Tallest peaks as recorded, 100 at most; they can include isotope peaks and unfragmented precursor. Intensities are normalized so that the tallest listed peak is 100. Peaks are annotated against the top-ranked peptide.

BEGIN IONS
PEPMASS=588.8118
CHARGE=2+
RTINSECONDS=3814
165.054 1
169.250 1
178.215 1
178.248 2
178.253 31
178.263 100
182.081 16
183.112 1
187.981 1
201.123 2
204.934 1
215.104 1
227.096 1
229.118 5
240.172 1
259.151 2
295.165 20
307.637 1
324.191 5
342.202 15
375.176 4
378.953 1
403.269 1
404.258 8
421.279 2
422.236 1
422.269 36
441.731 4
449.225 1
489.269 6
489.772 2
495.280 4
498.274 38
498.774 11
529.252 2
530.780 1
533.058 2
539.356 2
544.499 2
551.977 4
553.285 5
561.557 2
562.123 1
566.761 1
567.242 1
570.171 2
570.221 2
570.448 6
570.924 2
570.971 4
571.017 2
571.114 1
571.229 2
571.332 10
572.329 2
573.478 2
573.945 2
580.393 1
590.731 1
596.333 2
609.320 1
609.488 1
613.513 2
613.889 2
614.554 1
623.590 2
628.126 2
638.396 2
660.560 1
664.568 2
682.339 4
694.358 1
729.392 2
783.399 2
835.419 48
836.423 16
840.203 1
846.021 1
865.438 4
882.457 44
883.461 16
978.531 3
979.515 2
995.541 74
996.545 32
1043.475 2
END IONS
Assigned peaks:
182.081,y1
295.165,y2
495.280,y4
609.320,y5
835.419,y7
229.118,b2
342.202,b3
682.339,b6
882.457,b8
995.541,b9
324.191,b3-H2O
865.438,b8-NH3
201.123,a2
836.423,y7+i
883.461,b8+i
996.545,b9+i
Match: EVIPENTVIY
Match confidence: almost certain, 99%
PTMs: none; Elemental formula: C54H85N11O18; From protein: Dynactin subunit 6 (DCTN6, O00399); Location: 135-144; Stretches of unproven order: E1-V2, P4-E5, T7-V8

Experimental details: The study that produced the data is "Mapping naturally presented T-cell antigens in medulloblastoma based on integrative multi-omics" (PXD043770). Sample from Homo sapiens. Sample details: material: brain tumor tissue; clinical group: medulloblastoma; extract: HLA class I immunoprecipitation (W6/32). No protease digestion was performed before the peptides were measured. Measured on Orbitrap Fusion Lumos (CID).